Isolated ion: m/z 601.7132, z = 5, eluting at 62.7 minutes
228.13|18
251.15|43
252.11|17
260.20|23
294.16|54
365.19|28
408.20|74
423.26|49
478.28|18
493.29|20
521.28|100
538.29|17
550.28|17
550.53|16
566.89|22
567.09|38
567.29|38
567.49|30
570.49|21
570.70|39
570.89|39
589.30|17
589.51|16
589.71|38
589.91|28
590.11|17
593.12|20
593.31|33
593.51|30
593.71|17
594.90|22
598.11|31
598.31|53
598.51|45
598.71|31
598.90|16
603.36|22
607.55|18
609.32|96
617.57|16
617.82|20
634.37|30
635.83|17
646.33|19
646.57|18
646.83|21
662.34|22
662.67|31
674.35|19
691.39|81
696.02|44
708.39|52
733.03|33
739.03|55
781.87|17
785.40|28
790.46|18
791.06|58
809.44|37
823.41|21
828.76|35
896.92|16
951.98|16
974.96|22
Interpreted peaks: y2 (260.20); y3 (423.26); y4 (538.29); y5 (609.32); y6 (708.39); y7 (809.44); y20+++ (662.34); y21+++ (696.02); y22+++ (739.03); y24+++ (791.06); y25+++ (828.76); b2 (294.16); b3 (408.20); b4 (521.28); b5 (634.37); b6 (691.39); b7 (790.46); b13-H2O++ (635.83); a4 (493.29); precursor-H2O^5 (598.11); precursor-NH3^5 (598.31); int. NI (228.13); int. HN (252.11); int. HNI (365.19); int. HNIL (478.28); precursor-NH3^5 isotope (598.51); precursor-NH3^5 2nd isotope (598.71); precursor-NH3^5 3rd isotope (598.90); y20+++ isotope (662.67)
First choice: [Carbamyl]-LHNILGVETGGPGGRRAGESGHTVADYLK (high, 99%)
Calculated monoisotopic mass: 3003.5275 Da
Matched intensity: 58%
Backbone bonds with an ion: 14 of 28
Measured neutral mass: 3003.530 Da
Order not fixed by the main ion series: L1-H2, G10-H22, L28-K29

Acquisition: Source species: Homo sapiens. Recorded for this sample: strain: U2OS; treatment: untreated; time: 0 h; extract: His10-SUMO-2 conjugate purification (denaturing). For digestion, trypsin was used. The fragments were produced by HCD.